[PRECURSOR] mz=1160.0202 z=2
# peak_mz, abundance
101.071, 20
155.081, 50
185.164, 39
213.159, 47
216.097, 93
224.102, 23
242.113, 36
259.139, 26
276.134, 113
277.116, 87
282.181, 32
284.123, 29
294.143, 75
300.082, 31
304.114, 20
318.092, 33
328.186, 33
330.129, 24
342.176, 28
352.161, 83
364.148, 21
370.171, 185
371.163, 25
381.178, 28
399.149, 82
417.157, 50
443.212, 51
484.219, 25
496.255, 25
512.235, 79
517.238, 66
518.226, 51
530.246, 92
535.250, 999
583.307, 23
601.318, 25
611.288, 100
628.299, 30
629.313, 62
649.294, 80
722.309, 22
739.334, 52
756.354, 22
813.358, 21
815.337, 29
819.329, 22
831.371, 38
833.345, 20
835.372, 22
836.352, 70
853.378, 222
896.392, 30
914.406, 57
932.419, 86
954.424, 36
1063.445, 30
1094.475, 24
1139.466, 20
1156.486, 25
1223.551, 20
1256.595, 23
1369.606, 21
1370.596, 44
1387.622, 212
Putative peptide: LVDDSVSDTPGGLGNDQNPGSQF
Match confidence: 99%
PTMs: none; Calculated mass: 2318.0299 Da; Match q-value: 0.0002
Explained peaks:
imm Q: 101.07
internal PG: 155.08
a2: 185.16
b2: 213.16
internal SQ: 216.10
internal PGS-H2O: 224.10
internal PGS: 242.11
y2-H2O: 276.13
y2-NH3: 277.12
y2: 294.14
internal DDS-H2O: 300.08
internal SDT: 304.11
internal DDS: 318.09
b3: 328.19
internal VDD: 330.13
internal GLGN: 342.18
y3-NH3: 364.15
internal PGSQ: 370.17
y3: 381.18
internal VDDS: 417.16
b4: 443.21
b5-H2O: 512.24
y5-H2O: 517.24
y5-NH3: 518.23
b5: 530.25
y5: 535.25
a6: 601.32
b6: 629.31
y6: 649.29
b8-H2O: 813.36
b8: 831.37
b9-H2O: 914.41
b9: 932.42
y10: 1063.45
b13: 1256.60
y14-H2O: 1369.61
y14-NH3: 1370.60
y14: 1387.62

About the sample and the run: Species sampled: Homo sapiens. Conditions of this sample: material: prefrontal cortex, sarkosyl-insoluble filament extract; clinical group: FTLD-TDP type C; extract: sarkosyl-insoluble, chymotrypsin digest; fraction: 1. Enzyme used for proteolysis: chymotrypsin. Instrument: Q Exactive Plus, HCD.